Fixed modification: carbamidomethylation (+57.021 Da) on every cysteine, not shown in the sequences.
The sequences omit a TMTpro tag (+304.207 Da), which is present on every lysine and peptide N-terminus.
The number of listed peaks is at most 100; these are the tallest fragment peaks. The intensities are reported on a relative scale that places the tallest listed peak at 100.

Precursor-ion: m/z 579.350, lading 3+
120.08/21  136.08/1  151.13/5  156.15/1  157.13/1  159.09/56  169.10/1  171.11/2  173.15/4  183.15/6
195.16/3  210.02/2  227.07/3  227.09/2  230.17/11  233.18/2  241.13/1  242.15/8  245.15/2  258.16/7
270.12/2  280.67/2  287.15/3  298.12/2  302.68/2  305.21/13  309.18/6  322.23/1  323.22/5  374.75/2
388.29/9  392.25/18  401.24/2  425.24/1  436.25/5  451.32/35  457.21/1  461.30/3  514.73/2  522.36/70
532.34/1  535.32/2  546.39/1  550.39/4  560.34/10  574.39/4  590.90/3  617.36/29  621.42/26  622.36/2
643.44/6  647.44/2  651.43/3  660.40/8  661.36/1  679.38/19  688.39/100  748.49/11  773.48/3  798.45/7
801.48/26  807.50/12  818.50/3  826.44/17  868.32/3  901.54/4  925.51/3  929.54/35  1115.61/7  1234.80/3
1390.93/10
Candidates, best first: {"SPAGALQWVAK": "near certain"}
Mods: only the fixed ones
Elemental formula: C68[13C]14H132N16[15N]4O20
Monoisotopic mass: 1735.0278 Da
Bond coverage: 9 of 10
Neutral mass: 1735.028 Da
Stretches of unproven order: P2-A3
Interpreted peaks: 159.09 immonium W, 169.10 int PA, 171.11 int VA, 242.15 int LQ, 305.21 cleaved tag, 392.25 b1, 451.32 y1, 461.30 a2, 522.36 y2, 532.34 a3, 560.34 b3, 617.36 b4, 621.42 y3, 660.40 a5, 688.39 b5, 773.48 a6, 801.48 b6, 807.50 y4, 901.54 a7, 929.54 b7, 1115.61 b8

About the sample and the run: Cleaved with trypsin. Instrument = Orbitrap Exploris 480. Peaks come from MaxQuant's processed lists, in which most multiply charged fragments are given as 1+.